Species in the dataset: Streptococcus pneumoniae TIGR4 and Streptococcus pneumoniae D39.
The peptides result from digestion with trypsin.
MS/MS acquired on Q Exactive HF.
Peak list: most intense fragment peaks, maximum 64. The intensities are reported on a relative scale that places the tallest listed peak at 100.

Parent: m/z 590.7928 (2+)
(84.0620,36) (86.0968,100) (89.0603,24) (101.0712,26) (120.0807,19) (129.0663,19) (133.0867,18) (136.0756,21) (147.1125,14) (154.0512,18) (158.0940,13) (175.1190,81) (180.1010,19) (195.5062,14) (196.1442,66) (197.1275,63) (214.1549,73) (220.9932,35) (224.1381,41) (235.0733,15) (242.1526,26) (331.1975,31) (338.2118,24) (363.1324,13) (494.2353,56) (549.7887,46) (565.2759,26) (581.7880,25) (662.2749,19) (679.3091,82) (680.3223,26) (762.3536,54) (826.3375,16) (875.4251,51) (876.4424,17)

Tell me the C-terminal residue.
Arginine, symbol R.

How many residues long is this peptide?
10 residues long.

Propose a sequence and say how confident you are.
  QLLM[Oxidation]NAGFDR [0.99]

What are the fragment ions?
immonium L/I 86.0968, a1 101.0712, immonium F 120.0807, int AG 129.0663, y1-NH3 158.0940, y1 175.1190, a2 214.1549, b2-H2O 224.1381, b2 242.1526, b3-NH3 338.2118, y4 494.2353, y5 565.2759, precursor-H2O^2 581.7880, y6 679.3091, y7-CH4SO 762.3536, y7 826.3375

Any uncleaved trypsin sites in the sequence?
It has none.

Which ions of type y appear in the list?
y1, y4, y5, y6 and y7.

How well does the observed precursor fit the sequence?
The theoretical m/z is 590.7926, which gives an error of +0.3 ppm.

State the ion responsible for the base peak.
The peak at m/z 86.0968 belongs to immonium L/I, i.e. the immonium ion of leucine or isoleucine.